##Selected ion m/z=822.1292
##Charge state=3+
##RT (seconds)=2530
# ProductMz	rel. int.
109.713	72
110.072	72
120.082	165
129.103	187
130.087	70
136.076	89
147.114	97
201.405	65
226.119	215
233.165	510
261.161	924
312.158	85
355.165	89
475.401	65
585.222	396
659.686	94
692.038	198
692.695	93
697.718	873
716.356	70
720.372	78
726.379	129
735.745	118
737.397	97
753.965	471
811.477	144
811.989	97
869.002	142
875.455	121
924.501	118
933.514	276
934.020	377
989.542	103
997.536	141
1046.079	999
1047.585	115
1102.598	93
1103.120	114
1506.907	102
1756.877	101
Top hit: LFLPQEDDPVIWRGPILASAVK (fairly high, 90%)
Calculated monoisotopic mass: 2463.3526 Da; Precursor mass error: +5.3 ppm; Bonds covered: 8 of 21; Peptide ends: one end was not made by the enzyme; Order taken from the database: L1-F2, P9-V21
Peak labels: y(19)^2+ = 1046.08, b(2) = 261.16, y(19)^3+ = 697.72, a(2) = 233.17, y(14)^2+ = 753.97, internal-PQEDD = 585.22, y(17)^2+ iso1 = 934.02, y(17)^2+ = 933.51, internal-PQ = 226.12, y(1)-18 = 129.10, immonium F = 120.08, y(15)^2+ = 811.48, y(16)^2+ = 869.00, y(18)^2+ = 997.54, y(17)-18^2+ = 924.50, y(14) = 1506.91, y(1) = 147.11, y(20)^2+ = 1102.60, internal-PQE = 355.17, internal-DPV = 312.16, y(1)-17 = 130.09

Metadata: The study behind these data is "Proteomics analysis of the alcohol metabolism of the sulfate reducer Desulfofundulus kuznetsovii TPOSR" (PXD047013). Sample species: Desulfofundulus sp. TPOSR. The digestion used trypsin. Fragmentation was carried out by HCD, with Orbitrap Exploris 480 as the instrument.